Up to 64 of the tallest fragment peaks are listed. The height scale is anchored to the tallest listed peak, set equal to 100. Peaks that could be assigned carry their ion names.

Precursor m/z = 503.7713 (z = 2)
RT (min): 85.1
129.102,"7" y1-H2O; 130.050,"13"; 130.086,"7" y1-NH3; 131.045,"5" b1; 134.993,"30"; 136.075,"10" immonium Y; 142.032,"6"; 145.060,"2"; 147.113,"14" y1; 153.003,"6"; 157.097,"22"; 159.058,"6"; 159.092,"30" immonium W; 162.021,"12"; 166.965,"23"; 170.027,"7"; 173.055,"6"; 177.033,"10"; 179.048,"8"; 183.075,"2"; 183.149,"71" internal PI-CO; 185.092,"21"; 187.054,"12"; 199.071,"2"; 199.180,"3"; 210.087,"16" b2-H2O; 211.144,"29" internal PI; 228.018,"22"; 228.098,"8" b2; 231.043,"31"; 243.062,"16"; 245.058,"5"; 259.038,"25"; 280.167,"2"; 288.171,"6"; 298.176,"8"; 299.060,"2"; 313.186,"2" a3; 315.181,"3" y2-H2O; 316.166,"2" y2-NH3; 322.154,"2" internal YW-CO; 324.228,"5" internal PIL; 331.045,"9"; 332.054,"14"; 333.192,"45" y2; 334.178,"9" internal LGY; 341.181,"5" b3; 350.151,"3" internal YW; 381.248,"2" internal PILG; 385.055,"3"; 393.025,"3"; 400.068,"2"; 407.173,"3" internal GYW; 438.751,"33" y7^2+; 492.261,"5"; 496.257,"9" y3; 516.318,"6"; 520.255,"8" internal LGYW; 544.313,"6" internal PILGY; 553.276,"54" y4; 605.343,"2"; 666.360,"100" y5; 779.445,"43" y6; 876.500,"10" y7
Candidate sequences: {"(carb)-SPILGYWK": "good, 90%"}
PTMs: carbamylation on the N-terminus
Elemental formula: C49H71N11O12
Monoisotopic mass: 1005.5284 Da
Error: -0.3 ppm
Intensity explained: 60%
Bond coverage: 7 of 7
Protein match: Glutathione S-transferase class-mu 26 kDa isozyme (P08515)
Order not shown by the fragments: none

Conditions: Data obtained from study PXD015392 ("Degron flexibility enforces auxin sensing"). The sample originates from Arabidopsis thaliana. enzyme=trypsin. Instrument | Q Exactive Plus.